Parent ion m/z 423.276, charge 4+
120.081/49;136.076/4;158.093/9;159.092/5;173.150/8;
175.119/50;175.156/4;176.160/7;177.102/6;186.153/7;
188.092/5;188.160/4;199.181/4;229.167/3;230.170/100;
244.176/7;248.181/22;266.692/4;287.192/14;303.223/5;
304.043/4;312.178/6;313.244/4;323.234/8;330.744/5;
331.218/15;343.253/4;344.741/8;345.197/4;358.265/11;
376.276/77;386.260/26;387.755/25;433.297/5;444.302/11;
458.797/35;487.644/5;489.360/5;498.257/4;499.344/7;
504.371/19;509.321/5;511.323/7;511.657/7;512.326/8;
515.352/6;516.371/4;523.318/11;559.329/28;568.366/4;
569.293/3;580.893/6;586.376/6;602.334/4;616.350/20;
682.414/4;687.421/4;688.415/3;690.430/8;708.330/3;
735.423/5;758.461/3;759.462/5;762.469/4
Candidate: (tmt)-TK(tmt)LDELK(tmt)R
ID confidence: 0.99
Close rivals: nothing close
Modifications: a TMT 6/10/11-plex tag on the N-terminus, a TMT 6/10/11-plex tag on K2 and a TMT 6/10/11-plex tag on K7
Elemental formula: C67[13C]12H139N16[15N]3O20
Theoretical neutral mass: 1689.0757 Da
Explained intensity: 36%
Species: Mus musculus
Neutral mass: 1689.075 Da
Fragment assignments: 158.09 is y1-NH3, 175.12 is y1, 230.17 is intact tag, 266.69 is y2++, 303.22 is a1, 323.23 is y3++, 331.22 is b1, 344.74 is b2++, 387.76 is y4++, 458.80 is b4++, 515.35 is y2-NH3, 523.32 is b5++
Further peaks fit a co-eluting peptide: (tmt)-GVLSNAWHR (3+, m/z 423.57): 312.18 is y2, 386.26 is b2, 498.26 is y3, 499.34 is b3, 569.29 is y4, 586.38 is b4

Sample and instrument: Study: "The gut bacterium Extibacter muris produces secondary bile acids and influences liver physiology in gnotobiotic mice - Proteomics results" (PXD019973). This one is from Mus musculus. Enzyme used for proteolysis: trypsin. Analysis was carried out on Q Exactive HF.